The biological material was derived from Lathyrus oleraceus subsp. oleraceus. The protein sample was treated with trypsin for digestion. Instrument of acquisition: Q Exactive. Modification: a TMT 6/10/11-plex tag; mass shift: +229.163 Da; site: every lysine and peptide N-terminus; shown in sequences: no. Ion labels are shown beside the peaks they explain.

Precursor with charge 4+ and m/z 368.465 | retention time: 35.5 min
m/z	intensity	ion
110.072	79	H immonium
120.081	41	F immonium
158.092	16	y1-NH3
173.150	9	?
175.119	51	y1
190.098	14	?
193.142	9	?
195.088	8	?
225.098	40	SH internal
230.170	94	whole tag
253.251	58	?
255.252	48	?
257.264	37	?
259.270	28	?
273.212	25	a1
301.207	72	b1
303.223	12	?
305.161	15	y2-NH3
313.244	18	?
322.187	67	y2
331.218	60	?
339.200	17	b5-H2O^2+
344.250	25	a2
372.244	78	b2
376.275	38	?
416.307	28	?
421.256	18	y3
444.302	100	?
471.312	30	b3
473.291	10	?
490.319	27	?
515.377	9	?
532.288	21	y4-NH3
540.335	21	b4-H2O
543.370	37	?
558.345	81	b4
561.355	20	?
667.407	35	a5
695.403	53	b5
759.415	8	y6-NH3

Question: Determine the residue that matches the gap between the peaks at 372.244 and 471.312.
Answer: A residue mass of 99.068, that of valine (V), matches the observed gap of 99.068.

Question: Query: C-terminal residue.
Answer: Arginine, symbol R.

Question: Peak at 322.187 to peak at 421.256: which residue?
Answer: The spacing of 99.069 matches valine (V), whose residue mass is 99.068.

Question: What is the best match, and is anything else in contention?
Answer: AAVSHVQQVFR, confident, 99%

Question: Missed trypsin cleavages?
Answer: No.

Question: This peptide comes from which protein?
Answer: Legumin J (LEGJ, P05692, Pisum sativum), residues 453 to 463; the same sequence is also encoded elsewhere (other genes: 1).

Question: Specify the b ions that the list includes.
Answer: b1, b2, b3, b4 and b5.

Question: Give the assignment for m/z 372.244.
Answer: The peak at m/z 372.244 comes from b2, that is, the first 2 residues (AA), charge 1+.